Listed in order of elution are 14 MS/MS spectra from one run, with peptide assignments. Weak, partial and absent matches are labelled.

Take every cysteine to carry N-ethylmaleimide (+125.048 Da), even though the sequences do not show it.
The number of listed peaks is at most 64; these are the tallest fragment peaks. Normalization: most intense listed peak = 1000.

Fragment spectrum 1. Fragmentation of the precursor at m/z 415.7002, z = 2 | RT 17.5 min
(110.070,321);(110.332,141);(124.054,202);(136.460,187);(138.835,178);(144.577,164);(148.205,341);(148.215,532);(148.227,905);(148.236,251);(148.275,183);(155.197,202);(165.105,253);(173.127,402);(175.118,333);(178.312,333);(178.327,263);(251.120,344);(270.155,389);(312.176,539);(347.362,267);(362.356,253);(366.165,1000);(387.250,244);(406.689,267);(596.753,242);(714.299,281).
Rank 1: no reliable match
Observed mass: 829.386 Da

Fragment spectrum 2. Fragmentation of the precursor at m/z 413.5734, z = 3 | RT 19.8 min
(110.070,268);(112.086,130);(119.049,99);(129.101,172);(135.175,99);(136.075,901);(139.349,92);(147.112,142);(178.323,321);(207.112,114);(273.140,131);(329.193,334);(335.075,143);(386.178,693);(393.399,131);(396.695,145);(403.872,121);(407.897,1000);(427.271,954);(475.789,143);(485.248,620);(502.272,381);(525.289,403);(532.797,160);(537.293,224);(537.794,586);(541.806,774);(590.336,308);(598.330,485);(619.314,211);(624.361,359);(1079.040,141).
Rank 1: RGGDVIVGRPGR
Certainty: almost certain, 98%
Observed mass: 1237.698 Da
Fragment matches: 112.086 [R-NH3 immonium], 329.193 [y3+], 386.178 [b4+], 407.897 [precursor-NH3+++], 427.271 [y8++], 485.248 [b5+], 525.289 [y5-NH3+], 532.797 [b11++], 541.806 [y11++], 598.330 [b6+], 624.361 [y6-NH3+]

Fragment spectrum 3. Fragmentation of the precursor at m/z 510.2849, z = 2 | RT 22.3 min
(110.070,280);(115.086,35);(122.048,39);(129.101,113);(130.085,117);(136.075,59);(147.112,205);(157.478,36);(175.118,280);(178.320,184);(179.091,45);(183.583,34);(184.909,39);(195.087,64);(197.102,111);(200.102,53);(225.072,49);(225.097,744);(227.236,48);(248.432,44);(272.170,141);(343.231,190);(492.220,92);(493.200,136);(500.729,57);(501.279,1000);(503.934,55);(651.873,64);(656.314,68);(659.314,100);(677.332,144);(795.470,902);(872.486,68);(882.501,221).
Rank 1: HSPQGGLPVK
Certainty: more likely than not, 75%
Other candidates: other (less likely, 25%)
Observed mass: 1018.555 Da
Fragment matches: 110.070 [H immonium], 129.101 [y1-H2O+], 130.085 [y1-NH3+], 147.112 [y1+], 197.102 [a2+], 225.097 [b2+], 343.231 [y3+], 501.279 [precursor-H2O++], 659.314 [b7-H2O+], 677.332 [b7+], 795.470 [y8+], 882.501 [y9+]

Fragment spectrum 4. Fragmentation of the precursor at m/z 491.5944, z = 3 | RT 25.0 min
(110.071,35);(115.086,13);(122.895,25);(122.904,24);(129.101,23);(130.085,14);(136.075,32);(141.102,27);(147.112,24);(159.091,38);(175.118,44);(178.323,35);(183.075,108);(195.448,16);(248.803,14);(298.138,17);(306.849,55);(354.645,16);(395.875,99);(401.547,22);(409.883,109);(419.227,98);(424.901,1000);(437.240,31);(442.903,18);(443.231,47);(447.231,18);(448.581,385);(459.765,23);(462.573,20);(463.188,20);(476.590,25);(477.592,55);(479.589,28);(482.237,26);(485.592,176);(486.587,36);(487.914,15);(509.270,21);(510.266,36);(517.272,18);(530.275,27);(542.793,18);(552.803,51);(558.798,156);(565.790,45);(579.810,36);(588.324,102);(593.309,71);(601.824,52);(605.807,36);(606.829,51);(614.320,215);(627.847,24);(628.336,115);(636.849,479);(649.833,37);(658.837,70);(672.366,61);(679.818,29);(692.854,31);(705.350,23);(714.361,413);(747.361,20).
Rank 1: no peptide assigned
Observed mass: 1471.761 Da

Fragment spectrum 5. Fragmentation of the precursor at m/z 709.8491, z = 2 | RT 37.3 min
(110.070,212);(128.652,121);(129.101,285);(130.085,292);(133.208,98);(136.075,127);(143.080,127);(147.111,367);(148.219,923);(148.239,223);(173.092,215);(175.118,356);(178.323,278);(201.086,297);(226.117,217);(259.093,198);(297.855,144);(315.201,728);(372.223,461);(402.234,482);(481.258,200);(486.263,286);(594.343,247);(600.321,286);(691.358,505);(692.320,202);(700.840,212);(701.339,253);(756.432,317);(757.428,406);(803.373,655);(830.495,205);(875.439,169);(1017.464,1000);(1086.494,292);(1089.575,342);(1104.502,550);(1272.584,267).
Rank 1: RLTDAMDVDSPAK
Certainty: highly likely, 90%
Observed mass: 1417.684 Da
Fragment matches: 129.101 [y1-H2O+], 130.085 [y1-NH3+], 147.111 [y1+], 315.201 [y3+], 402.234 [y4+], 486.263 [b4+], 700.840 [precursor-H2O++], 701.339 [precursor-NH3++], 803.373 [b7+], 1017.464 [b9+], 1086.494 [b10-H2O+], 1104.502 [b10+], 1272.584 [b12+]

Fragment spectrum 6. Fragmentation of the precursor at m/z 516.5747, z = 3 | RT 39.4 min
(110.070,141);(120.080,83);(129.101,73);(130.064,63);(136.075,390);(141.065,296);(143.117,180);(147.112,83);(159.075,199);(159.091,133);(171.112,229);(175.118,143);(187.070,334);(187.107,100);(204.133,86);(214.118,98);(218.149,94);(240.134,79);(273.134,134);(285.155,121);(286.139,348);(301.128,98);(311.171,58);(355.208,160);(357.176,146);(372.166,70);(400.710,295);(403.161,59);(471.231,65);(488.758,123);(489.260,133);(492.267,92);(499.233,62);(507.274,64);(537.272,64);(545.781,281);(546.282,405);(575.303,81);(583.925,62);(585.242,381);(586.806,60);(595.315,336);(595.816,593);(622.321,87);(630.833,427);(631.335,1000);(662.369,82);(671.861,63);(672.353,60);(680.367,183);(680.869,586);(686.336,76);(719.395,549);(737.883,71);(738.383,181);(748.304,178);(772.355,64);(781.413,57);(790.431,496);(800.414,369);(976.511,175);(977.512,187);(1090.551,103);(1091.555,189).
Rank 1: HFGENYPQELEGK
Certainty: more likely than not, 80%
Other candidates: other (less likely, 20%)
Observed mass: 1546.702 Da
Fragment matches: 110.070 [H immonium], 120.080 [F immonium], 129.101 [y1-H2O+], 136.075 [Y immonium], 147.112 [y1+], 187.107 [y2-NH3+], 204.133 [y2+], 400.710 [y7++], 575.303 [y5+], 585.242 [b5+], 686.336 [y6-NH3+], 748.304 [b6+], 800.414 [y7+]

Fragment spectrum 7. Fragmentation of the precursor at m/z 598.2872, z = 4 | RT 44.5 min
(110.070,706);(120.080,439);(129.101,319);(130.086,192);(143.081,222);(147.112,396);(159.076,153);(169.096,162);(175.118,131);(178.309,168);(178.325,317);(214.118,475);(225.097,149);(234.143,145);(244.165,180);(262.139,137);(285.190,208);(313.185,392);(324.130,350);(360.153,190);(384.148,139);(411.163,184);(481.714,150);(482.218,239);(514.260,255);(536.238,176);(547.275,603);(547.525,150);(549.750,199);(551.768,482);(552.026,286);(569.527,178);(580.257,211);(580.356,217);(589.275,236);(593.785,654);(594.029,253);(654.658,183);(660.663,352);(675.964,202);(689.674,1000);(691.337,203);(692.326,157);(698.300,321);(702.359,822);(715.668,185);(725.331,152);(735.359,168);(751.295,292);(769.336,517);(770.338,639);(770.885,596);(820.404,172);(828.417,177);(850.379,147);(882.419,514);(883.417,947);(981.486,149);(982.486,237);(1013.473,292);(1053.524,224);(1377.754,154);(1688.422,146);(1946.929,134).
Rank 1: DAHSPNEVHSAGRPTCALGFAK
Certainty: highly likely, 90%
Observed mass: 2389.120 Da
Fragment matches: 110.070 [H immonium], 120.080 [F immonium], 129.101 [y1-H2O+], 130.086 [y1-NH3+], 147.112 [y1+], 159.076 [a2+], 225.097 [internal-HS], 324.130 [b3+], 411.163 [b4+], 514.260 [y14+++], 547.275 [y15+++], 551.768 [y20++++], 569.527 [y21++++], 593.785 [precursor-H2O++++], 594.029 [precursor-NH3++++], 660.663 [y18+++], 689.674 [y19+++], 702.359 [y13++], 735.359 [y20+++], 751.295 [b7+], 770.338 [b15-NH3++], 770.885 [y14++], 850.379 [b8+], 981.486 [y18-H2O++], 1013.473 [b19++]

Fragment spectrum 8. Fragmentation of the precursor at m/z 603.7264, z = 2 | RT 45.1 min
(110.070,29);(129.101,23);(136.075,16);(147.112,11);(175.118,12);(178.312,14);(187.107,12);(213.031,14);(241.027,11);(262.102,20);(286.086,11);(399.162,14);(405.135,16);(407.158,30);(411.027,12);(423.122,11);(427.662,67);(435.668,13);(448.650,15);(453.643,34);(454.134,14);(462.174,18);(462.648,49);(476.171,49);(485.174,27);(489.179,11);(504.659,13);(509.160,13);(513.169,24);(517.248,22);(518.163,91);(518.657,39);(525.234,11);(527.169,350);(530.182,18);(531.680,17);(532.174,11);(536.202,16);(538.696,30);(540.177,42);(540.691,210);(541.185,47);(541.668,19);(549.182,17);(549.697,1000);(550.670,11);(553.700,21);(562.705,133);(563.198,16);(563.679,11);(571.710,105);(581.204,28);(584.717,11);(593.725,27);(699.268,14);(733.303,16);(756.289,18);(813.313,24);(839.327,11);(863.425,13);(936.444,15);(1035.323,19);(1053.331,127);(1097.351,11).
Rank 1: unidentified
Observed mass: 1205.438 Da

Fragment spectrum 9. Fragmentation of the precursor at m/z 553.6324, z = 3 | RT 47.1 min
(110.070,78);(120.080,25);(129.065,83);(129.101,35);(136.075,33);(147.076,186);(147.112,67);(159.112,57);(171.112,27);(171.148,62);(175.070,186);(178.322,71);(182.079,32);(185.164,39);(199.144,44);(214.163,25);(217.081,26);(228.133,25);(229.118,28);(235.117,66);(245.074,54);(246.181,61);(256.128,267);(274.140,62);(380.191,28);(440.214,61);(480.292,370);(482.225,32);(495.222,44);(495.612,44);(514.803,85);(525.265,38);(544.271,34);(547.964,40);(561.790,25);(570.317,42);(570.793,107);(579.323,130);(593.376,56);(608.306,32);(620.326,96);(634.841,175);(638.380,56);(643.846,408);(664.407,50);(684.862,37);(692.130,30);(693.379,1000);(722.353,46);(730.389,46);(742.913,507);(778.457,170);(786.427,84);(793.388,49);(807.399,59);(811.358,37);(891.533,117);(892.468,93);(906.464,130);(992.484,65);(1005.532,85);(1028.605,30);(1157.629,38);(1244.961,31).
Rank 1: not identified
Observed mass: 1657.875 Da

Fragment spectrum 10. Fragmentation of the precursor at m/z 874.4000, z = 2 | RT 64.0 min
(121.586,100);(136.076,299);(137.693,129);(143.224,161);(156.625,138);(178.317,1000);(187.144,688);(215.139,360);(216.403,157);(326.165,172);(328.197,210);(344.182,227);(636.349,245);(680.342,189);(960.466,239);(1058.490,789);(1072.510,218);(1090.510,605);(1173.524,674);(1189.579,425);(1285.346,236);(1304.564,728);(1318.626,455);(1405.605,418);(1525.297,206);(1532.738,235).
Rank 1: ASLATMDGSDYFGTVGR
Certainty: highly likely, 90%
Observed mass: 1746.785 Da
Fragment matches: 136.076 [Y immonium], 636.349 [y6+], 1058.490 [y10+], 1173.524 [y11+], 1304.564 [y12+], 1405.605 [y13+]

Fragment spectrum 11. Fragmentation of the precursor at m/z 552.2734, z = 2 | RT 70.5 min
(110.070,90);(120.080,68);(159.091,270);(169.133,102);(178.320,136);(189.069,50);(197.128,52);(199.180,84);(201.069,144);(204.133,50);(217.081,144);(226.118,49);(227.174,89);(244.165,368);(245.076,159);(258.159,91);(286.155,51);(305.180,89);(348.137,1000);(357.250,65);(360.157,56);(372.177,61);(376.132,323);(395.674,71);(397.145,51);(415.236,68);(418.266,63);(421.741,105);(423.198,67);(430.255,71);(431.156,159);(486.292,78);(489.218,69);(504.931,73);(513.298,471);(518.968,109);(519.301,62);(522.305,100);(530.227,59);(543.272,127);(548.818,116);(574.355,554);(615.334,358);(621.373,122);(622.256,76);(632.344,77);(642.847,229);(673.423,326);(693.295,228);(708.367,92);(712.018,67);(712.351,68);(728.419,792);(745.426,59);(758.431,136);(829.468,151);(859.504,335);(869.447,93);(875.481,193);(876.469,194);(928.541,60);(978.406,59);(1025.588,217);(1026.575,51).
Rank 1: CFIEELPK
Certainty: highly likely, 90%
Observed mass: 1102.532 Da
Fragment matches: 120.080 [F immonium], 201.069 [a1+], 244.165 [y2+], 348.137 [a2+], 357.250 [y3+], 372.177 [internal-IEE], 376.132 [b2+], 486.292 [y4+], 489.218 [b3+], 543.272 [precursor-H2O++], 615.334 [y5+], 728.419 [y6+], 875.481 [y7+]

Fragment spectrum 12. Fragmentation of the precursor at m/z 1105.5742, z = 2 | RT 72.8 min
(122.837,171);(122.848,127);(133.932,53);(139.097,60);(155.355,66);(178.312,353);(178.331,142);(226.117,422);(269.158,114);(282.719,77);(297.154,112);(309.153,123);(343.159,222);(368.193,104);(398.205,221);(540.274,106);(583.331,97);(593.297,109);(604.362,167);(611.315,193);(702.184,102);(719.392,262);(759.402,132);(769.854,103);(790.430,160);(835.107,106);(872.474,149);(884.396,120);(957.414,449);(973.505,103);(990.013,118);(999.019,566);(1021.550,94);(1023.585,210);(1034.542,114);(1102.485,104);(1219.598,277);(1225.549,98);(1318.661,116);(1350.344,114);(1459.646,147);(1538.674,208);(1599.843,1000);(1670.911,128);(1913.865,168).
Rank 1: unassigned
Observed mass: 2209.134 Da

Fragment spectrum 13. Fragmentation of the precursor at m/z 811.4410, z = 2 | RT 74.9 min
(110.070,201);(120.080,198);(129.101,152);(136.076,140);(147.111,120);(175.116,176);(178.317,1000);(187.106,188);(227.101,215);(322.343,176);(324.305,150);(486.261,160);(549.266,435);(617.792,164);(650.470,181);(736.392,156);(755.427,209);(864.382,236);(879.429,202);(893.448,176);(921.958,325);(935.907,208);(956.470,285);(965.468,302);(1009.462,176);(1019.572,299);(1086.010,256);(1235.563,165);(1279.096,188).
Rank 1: unknown
Observed mass: 1620.867 Da

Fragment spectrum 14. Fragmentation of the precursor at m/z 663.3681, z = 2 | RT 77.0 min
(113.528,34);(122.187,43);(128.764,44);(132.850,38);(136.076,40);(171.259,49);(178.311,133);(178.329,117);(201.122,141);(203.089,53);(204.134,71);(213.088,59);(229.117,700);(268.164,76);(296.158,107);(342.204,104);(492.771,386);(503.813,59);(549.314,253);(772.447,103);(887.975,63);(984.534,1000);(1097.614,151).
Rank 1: VELPDGLEGLVGK
Certainty: highly likely, 90%
Observed mass: 1324.722 Da
Fragment matches: 201.122 [a2+], 204.134 [y2+], 213.088 [internal-PD], 229.117 [b2+], 342.204 [b3+], 492.771 [y10++], 549.314 [y11++], 772.447 [y8+], 984.534 [y10+], 1097.614 [y11+]

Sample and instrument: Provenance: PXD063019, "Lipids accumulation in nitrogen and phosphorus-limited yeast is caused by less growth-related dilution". Organisms in this study: Yarrowia lipolytica and Rhodotorula toruloides. Conditions of this sample: strain: IFO0880; material: cells; method: label-free data-dependent acquisition, Orbitrap Fusion Lumos. The sample was digested using trypsin. The fragments were produced by HCD.